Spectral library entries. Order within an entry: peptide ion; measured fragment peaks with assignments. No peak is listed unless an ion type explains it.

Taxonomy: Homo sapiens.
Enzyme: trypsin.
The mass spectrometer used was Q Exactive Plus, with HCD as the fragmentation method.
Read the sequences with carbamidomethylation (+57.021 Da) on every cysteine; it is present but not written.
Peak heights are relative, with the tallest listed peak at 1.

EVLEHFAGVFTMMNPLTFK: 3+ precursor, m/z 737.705
* 104.053,0.58 <imm. M>
* 110.072,0.26 <imm. H>
* 120.081,1.00 <imm. F>
* 129.102,0.37 <y1-H2O>
* 130.086,0.19 <y1-NH3>
* 147.113,0.34 <y1>
* 157.097,0.09 <int. GV>
* 201.123,0.25 <a2>
* 205.100,0.13 <int. TM-CO>
* 221.128,0.10 <int. FT-CO>
* 231.113,0.14 <int. FT-H2O>
* 233.095,0.13 <int. TM>
* 249.123,0.11 <int. FT>
* 294.181,0.21 <y2>
* 312.192,0.10 <int. PLT>
* 395.229,0.22 <y3>
* 590.294,0.11 <b5-H2O>
* 605.366,0.49 <y5>
* 608.303,0.10 <b5>
* 719.406,0.37 <y6>
* 755.376,0.16 <b6>
* 826.409,0.11 <b7>
* 850.449,0.35 <y7>
* 865.419,0.20 <b8-H2O>
* 883.430,0.31 <b8>
* 954.508,0.09 <a9>
* 964.487,0.14 <b9-H2O>
* 981.490,0.22 <y8>
* 982.496,0.47 <b9>
* 1082.537,0.16 <y9>
* 1129.572,0.09 <b10>
* 1212.605,0.11 <b11-H2O>
Probability correct: 0.99